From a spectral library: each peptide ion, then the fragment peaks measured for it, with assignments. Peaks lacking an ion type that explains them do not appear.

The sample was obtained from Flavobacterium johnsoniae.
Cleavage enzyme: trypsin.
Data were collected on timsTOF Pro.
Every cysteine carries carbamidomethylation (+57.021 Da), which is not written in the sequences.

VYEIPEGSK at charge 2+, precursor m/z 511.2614
235.141 10 a2
263.136 3 b2
265.118 2 int(YE-CO)
291.168 6 y3
293.112 15 int(YE)
392.177 13 b3
397.210 2 int(IPEG)
469.228 3 int(EIPE)
499.258 2 y5-H2O
505.258 5 b4
517.261 72 y5
630.347 24 y6
741.378 7 y7-H2O
759.387 100 y7
922.451 36 y8
Estimated probability: 99%